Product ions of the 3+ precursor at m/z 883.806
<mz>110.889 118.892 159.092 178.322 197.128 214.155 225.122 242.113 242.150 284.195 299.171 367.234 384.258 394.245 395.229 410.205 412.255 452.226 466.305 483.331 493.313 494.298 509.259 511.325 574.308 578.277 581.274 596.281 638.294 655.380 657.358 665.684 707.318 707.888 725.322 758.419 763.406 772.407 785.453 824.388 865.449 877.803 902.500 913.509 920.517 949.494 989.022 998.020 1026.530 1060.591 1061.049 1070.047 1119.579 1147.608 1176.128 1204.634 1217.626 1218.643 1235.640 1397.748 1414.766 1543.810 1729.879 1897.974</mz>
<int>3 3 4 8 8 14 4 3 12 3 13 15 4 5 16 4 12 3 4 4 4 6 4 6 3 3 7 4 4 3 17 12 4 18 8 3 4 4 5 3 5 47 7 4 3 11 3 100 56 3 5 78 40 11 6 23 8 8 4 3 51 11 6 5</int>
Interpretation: QLGLVSGPPAWEPVASFQKPENAVK
Estimated confidence: confident
Close rivals: none close
Molecular formula: C122H189N31O35
Matched intensity: 88%
Cleavages seen: 15 of 24
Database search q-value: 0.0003
Measured neutral mass: 2648.396 Da
Order not fixed by the main ion series: Q1-L2, P9-A10, P13-V14, S16-F17, P20-K25
Fragment assignments:
imm(W) 159.092
internal-PV 197.128
a2 214.155
b2-NH3 225.122
internal-SGP 242.113
b2 242.150
internal-LGL 284.195
b3 299.171
a4 384.258
b4-H2O 394.245
b4-NH3 395.229
b4 412.255
internal-PPAW 452.226
a5 483.331
b5-H2O 493.313
b5-NH3 494.298
b5 511.325
y10++ 574.308
internal-PPAWE 581.274
b7 655.380
y6 657.358
y13++ 707.888
y14-H2O++ 763.406
y14++ 772.407
y7 785.453
y15++ 865.449
prec-H2O+++ 877.803
y8 913.509
b10 920.517
y17++ 949.494
y18-H2O++ 989.022
y18++ 998.020
y19++ 1026.530
y20-H2O++ 1061.049
y20++ 1070.047
y21++ 1119.579
y10 1147.608
y22++ 1176.128
y23++ 1204.634
b12-H2O 1217.626
y11 1218.643
b12 1235.640
y13-NH3 1397.748
y13 1414.766
y14 1543.810
y15 1729.879
y17 1897.974

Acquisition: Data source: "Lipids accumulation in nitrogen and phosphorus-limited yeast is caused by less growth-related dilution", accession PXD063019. Species listed for the study: Yarrowia lipolytica and Rhodotorula toruloides. Sample details: strain: IFO0880; material: cells; method: label-free data-dependent acquisition, Orbitrap Fusion Lumos. Proteins were proteolysed with trypsin. Fragmentation = HCD.